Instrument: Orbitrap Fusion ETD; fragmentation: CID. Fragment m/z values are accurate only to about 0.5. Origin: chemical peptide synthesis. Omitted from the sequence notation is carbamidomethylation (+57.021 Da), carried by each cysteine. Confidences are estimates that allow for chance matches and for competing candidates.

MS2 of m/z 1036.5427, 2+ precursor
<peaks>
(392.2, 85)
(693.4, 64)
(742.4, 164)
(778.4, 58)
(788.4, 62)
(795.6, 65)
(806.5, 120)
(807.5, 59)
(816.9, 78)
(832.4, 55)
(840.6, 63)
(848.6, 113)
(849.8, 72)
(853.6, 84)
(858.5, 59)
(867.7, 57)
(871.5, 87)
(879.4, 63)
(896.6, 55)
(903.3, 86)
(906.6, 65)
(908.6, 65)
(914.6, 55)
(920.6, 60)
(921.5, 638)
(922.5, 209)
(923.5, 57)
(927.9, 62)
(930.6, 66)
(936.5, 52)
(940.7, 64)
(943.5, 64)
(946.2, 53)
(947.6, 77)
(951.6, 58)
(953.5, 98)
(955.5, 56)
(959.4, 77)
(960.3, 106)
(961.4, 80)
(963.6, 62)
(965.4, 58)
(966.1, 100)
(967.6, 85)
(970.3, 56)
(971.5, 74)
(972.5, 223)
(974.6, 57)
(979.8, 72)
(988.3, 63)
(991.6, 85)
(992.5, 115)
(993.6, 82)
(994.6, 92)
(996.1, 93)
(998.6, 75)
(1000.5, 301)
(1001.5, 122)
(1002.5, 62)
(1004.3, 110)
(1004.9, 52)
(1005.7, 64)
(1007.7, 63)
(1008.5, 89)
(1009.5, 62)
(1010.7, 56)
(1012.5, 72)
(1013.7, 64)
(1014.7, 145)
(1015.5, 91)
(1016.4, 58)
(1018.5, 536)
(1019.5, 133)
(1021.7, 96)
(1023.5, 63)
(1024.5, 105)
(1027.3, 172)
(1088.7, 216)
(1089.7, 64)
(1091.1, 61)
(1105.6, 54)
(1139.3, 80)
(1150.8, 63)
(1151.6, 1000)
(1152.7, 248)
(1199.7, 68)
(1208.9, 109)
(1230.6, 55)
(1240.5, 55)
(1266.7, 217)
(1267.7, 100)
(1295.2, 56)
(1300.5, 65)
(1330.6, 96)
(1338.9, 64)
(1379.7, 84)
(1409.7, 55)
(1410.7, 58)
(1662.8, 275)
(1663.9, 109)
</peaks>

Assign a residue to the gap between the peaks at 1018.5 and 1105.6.
A difference of 87.1 is observed; it matches serine (S), residue mass 87.0.

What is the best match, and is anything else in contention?
PGPSAPWIDPSPQPQSLGLK (prob. 99%)

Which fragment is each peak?
y7 at 742.4, y9 at 967.6, y11 at 1151.6, y12 at 1266.7, y13 at 1379.7, y15 at 1662.8, b7 at 693.4, b8 at 806.5, b9 at 921.5, b10 at 1018.5, b11 at 1105.6, b13 at 1330.6, b5-H2O at 392.2, b8-H2O at 788.4, b9-H2O at 903.3, b10-H2O at 1000.5, b14-H2O at 1409.7, b14-NH3 at 1410.7, a8 at 778.4, b8 isotope at 807.5, b9 isotope at 922.5, b10-H2O isotope at 1001.5, b10 isotope at 1019.5, y11 isotope at 1152.7, y12 isotope at 1267.7, y15 isotope at 1663.9

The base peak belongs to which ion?
For m/z 1151.6, the assignment is y11: the last 11 residues (PSPQPQSLGLK), charge 1+.

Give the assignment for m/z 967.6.
The signal at m/z 967.6 corresponds to y9, namely the last 9 residues (PQPQSLGLK), charge 1+.

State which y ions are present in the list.
y7, y9, y11, y12, y13 and y15.

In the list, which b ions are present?
b7, b8, b9, b10, b11 and b13.